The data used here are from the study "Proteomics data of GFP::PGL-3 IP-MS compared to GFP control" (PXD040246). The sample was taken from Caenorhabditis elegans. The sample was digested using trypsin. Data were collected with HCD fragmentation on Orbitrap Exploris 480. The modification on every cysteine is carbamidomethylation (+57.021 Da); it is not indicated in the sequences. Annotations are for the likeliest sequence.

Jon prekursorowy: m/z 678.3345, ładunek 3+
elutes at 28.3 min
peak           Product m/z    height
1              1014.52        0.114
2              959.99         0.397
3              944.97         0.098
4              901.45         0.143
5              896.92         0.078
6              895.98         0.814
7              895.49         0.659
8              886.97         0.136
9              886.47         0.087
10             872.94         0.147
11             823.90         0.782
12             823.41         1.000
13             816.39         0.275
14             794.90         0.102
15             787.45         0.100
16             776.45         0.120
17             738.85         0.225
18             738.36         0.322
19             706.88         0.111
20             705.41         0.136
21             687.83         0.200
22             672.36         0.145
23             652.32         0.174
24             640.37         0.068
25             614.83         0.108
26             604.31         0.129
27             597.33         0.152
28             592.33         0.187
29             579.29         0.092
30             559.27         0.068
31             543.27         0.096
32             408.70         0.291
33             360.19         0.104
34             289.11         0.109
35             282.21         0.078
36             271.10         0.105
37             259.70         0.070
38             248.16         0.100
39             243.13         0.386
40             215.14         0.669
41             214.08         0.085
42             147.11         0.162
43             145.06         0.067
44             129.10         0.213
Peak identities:
m/z 145.06: b2
m/z 214.08: b3-H2O
m/z 271.10: b4-H2O
m/z 289.11: b4
m/z 408.70: y7 2+
m/z 604.31: y5
m/z 652.32: y12 2+
m/z 687.83: y13 2+
m/z 738.36: y14 2+
m/z 794.90: y15 2+
m/z 816.39: y7
m/z 823.41: y16 2+
m/z 872.94: y17 2+
m/z 901.45: y18 2+
m/z 944.97: y19 2+
Rank 1: GSSGVGLTAAVTTDPDSGERR 99%
Modifications: none
Formula: C81H137N27O34
Monoisotopic mass: 2031.9821 Da
Error: -0.2 ppm
Matched intensity: 33%
Cleavages seen: 10 of 20
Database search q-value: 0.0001
Protein: DNA replication licensing factor MCM3 (mcm-3, Q9XVR7)
Order taken from the database: G1-S2, A10-D14, P15-D16, S17-R21